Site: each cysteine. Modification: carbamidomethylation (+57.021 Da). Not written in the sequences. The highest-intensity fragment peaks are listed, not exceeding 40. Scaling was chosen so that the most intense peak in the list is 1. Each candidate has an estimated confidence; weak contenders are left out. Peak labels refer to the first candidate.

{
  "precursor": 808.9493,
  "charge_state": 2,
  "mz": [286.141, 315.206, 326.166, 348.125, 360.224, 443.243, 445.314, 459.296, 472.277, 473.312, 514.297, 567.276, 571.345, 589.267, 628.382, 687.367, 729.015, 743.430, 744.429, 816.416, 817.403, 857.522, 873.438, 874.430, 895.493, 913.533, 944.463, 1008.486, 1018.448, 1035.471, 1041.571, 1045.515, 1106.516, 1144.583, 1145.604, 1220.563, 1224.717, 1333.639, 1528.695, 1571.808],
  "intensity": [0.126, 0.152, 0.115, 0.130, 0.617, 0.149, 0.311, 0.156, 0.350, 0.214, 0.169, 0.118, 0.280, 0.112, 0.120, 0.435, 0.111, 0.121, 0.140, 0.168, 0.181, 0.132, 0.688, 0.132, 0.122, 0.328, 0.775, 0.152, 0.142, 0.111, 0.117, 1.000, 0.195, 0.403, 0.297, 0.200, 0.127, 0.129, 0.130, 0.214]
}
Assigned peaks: {"y4": 472.277, "y6 +TN": 687.367, "y7 +E": 816.416, "y8 +G": 873.438, "y9 +A": 944.463, "y10 +T": 1045.515, "y11 +V": 1144.583, "b3 +VIF": 360.224, "b4 +I": 473.312, "b11": 1145.604, "a4": 445.314}
Ranked matches: {"VIFIVTAGETNPLDK": "99%"}
Precursor mass error: +1.2 ppm
Matched intensity: 54%
Protein match: Collagen alpha-5(VI) chain (Col6a5, A6H584)
Position in protein: 2441-2455
Residues whose order the peaks leave open: V1-F3, T10-N11, P12-K15

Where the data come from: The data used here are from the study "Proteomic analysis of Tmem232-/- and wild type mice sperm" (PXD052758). The sample derives from Mus musculus. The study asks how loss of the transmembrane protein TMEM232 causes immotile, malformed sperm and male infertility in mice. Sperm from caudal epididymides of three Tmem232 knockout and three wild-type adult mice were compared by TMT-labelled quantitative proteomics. The sample: material: sperm from caudal epididymis; time: 8 weeks old; multiplexed genotypes: Tmem232 knockout and wild type. Proteins were digested with trypsin. Spectra were acquired on timsTOF Pro. Multiply charged fragments may be listed at their singly charged m/z, since the data were charge-deconvoluted.